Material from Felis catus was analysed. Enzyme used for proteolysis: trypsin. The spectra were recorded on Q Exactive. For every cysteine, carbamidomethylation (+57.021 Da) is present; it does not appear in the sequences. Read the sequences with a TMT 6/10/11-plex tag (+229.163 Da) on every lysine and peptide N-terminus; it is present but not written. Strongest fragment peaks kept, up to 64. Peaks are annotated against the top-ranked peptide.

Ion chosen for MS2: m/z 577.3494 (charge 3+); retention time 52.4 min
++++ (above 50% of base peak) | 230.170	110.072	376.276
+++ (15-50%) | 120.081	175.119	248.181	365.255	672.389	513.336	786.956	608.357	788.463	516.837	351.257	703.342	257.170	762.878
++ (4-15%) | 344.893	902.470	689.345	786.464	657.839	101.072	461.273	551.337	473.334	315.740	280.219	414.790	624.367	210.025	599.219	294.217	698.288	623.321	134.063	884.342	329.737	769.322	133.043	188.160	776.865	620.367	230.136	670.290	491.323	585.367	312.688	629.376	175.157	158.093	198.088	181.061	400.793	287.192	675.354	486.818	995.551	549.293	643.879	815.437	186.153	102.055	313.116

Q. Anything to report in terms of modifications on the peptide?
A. No, none.

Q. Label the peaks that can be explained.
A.
102.055: imm E
158.093: y1-NH3
175.119: y1
230.170: whole tag
294.217: b1^2
329.737: b2^2
365.255: b3^2
414.790: b4^2
486.818: b6^2
551.337: b7^2
608.357: b8^2
629.376: y6
643.879: b9^2
672.389: b10^2
815.437: y8
902.470: y9

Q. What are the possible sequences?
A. KAAVSGENAGLVR 0.99

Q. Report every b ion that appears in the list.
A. b1, b2, b3, b4, b6, b7, b8, b9 and b10.

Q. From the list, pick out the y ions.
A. y1, y6, y8 and y9.

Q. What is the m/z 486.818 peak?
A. The annotation at m/z 486.818 is b6^2, which stands for the first 6 residues (KAAVSG), charge 2+.